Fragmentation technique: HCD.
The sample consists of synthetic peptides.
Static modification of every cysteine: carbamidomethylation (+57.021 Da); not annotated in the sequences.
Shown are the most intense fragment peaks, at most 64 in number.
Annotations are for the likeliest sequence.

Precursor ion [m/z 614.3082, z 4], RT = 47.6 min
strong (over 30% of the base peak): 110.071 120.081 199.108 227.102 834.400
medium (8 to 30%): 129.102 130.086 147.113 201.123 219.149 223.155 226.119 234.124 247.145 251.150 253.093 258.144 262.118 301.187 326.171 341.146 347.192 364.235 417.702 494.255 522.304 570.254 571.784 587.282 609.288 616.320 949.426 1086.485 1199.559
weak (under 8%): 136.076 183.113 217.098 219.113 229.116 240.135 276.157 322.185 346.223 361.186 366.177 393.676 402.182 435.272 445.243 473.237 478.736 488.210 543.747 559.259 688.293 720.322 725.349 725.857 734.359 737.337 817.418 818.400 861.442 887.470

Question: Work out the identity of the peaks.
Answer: imm F = 120.081 | b2 = 227.102 | y7 = 834.400 | a2 = 199.108 | imm H = 110.071 | b3 = 326.171 | y1-H2O = 129.102 | IH internal = 251.150 | y1 = 147.113 | FN internal = 262.118 | EV-CO internal = 201.123 | y4 = 494.255 | y1-NH3 = 130.086 | DPQ internal = 341.146 | IHL internal = 364.235 | VF-CO internal = 219.149 | y5 = 609.288 | y2-H2O = 258.144 | b5 = 587.282 | y7²⁺ = 417.702 | HD internal = 253.093 | FN-CO internal = 234.124 | y9 = 1086.485 | b10²⁺ = 571.784 | y3 = 347.192 | y8 = 949.426 | y10 = 1199.559 | PQ internal = 226.119 | b5-NH3 = 570.254 | IH-CO internal = 223.155 | VF internal = 247.145 | b4 = 473.237 | AIH internal = 322.185 | y2 = 276.157 | PQDF internal = 488.210 | y14²⁺ = 817.418 | EV internal = 229.116 | y6 = 737.337 | PQDFAE internal = 688.293 | AIHL internal = 435.272 | y9²⁺ = 543.747 | y6-NH3 = 720.322 | VFN internal = 361.186 | IHD internal = 366.177 | FA internal = 219.113 | a4 = 445.243 | b6 = 734.359

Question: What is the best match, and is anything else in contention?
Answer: PEVFNFSAIHLIHDPQDFAEK
Est. probability: 0.99

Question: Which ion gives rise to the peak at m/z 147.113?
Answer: The ion y1 gives the peak at m/z 147.113; it corresponds to the last residue (K), charge 1+.

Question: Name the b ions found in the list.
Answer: b2, b3, b4, b5, b6 and b10.

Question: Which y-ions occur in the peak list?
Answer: y1, y2, y3, y4, y5, y6, y7, y8, y9, y10 and y14.

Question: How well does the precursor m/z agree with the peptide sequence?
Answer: Taking 614.3077 as the calculated m/z, the error equals +0.9 ppm.